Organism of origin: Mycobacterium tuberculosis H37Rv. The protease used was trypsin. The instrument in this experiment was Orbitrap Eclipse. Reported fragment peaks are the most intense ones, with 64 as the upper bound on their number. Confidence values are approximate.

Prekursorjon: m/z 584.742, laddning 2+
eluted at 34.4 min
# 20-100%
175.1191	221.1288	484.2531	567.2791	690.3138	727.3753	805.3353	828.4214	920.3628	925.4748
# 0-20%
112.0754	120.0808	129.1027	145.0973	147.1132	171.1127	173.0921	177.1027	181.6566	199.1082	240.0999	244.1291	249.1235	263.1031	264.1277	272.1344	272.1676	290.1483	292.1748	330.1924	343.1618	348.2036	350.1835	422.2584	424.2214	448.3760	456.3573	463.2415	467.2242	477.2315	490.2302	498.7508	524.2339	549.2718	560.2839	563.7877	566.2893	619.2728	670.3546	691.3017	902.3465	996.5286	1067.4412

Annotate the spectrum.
{"imm F": 120.0808, "y1": 175.1191, "a2": 221.1288, "b2": 249.1235, "int(FD)": 263.1031, "y2-H2O": 272.1344, "y2": 290.1483, "y4": 490.2302, "y5": 619.2728, "y6": 690.3138, "y7": 805.3353, "y8-H2O": 902.3465, "y8": 920.3628, "y9": 1067.4412}

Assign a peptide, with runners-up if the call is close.
#1 TFDDAEAEDR - 0.99

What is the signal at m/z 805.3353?
m/z 805.3353 is assigned as y7, that is, the last 7 residues (DAEAEDR), charge 1+.

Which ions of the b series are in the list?
b2.